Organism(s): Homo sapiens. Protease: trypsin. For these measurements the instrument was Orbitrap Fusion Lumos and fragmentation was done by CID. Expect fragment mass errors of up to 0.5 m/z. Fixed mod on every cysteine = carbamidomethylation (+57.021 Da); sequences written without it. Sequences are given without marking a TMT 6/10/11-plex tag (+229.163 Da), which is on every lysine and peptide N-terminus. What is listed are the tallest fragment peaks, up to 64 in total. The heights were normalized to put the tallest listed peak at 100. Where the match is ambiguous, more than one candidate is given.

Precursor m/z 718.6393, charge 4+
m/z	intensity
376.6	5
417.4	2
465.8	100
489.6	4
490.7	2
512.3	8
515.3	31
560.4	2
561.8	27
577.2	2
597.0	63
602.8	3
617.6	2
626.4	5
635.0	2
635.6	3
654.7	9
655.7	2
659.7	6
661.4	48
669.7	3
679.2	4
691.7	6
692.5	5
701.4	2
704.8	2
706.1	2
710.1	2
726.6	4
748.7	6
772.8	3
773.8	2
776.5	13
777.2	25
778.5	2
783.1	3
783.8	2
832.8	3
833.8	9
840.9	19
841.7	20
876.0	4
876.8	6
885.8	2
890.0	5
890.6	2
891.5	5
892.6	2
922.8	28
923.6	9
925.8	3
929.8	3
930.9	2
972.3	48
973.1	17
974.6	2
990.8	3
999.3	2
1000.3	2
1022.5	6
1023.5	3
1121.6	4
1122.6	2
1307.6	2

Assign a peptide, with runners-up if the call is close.
EQMCLMVADMLEYVPVKK
ID confidence: 0.99

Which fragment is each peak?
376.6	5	n/a
417.4	2	n/a
465.8	100	y4²⁺
489.6	4	n/a
490.7	2	n/a
512.3	8	n/a
515.3	31	y5²⁺
560.4	2	n/a
561.8	27	b7²⁺
577.2	2	n/a
597.0	63	n/a
602.8	3	n/a
617.6	2	n/a
626.4	5	n/a
635.0	2	n/a
635.6	3	n/a
654.7	9	b9²⁺
655.7	2	n/a
659.7	6	n/a
661.4	48	n/a
669.7	3	n/a
679.2	4	n/a
691.7	6	n/a
692.5	5	n/a
701.4	2	n/a
704.8	2	n/a
706.1	2	n/a
710.1	2	n/a
726.6	4	n/a
748.7	6	n/a
772.8	3	n/a
773.8	2	n/a
776.5	13	b11²⁺
777.2	25	n/a
778.5	2	n/a
783.1	3	y9²⁺
783.8	2	n/a
832.8	3	n/a
833.8	9	n/a
840.9	19	b12²⁺ or y10²⁺
841.7	20	n/a
876.0	4	y11²⁺
876.8	6	n/a
885.8	2	n/a
890.0	5	n/a
890.6	2	n/a
891.5	5	b5
892.6	2	b5 13C
922.8	28	b13²⁺
923.6	9	n/a
925.8	3	y12²⁺
929.8	3	y4
930.9	2	y4 13C
972.3	48	b14²⁺
973.1	17	n/a
974.6	2	n/a
990.8	3	n/a
999.3	2	n/a
1000.3	2	n/a
1022.5	6	b6
1023.5	3	b6 13C
1121.6	4	b7
1122.6	2	b7 13C
1307.6	2	b9